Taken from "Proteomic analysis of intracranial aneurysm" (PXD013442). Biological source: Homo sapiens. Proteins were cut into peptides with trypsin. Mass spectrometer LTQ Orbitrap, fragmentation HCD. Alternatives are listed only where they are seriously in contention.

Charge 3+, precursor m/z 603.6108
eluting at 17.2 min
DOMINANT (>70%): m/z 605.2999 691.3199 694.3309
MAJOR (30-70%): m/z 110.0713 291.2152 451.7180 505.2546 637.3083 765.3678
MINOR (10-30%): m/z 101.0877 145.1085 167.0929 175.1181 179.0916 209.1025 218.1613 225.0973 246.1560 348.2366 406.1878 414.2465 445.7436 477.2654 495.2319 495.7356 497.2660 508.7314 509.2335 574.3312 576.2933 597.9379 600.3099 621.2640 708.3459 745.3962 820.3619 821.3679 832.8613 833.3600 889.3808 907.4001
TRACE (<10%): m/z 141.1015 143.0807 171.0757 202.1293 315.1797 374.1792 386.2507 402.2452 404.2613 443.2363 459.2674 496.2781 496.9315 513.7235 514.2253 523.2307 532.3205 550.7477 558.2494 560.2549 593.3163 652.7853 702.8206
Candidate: (itraq4)-TC(cam)VADESHAGC(cam)E(cam)K(itraq4) (strong, 90%)
Chemical formula: C66[13C]6H117N21[15N]2O27S2
Mass error: +1.8 ppm
Intensity explained: 59%
Bonds covered: 11 of 12
Protein: Albumin (ALB, P02769)
Species: Bos taurus
Residues whose order the peaks leave open: C11-E12
Fragment annotation: y1+ +K(itraq4) = 291.2152, y3+ +C(cam)E(cam) = 637.3083, y4+ +G = 694.3309, y5+ +A = 765.3678, y6++ +H = 451.7180, y7++ +S = 495.2319, y10++ +ADE = 652.7853, b1+ +(itraq4)-T = 246.1560, b2+ +C(cam) = 406.1878, b3+ +V = 505.2546, b4+ +A = 576.2933, b5+ +D = 691.3199, b6+ +E = 820.3619, b7+ +S = 907.4001, b9++ +HA = 558.2494, y2-H2O+ = 459.2674, y5-H2O++ = 374.1792, y8-H2O++ = 550.7477, b7-H2O+ = 889.3808, b8-H2O++ = 513.7235, a1+ = 218.1613, a3+ = 477.2654, precursor-NH3+++ = 597.9379, internal HA = 209.1025, internal SH = 225.0973, Imm-H = 110.0713, intact tag = 145.1085, b8-H2O++ M+1 = 514.2253, b6+ M+1 = 821.3679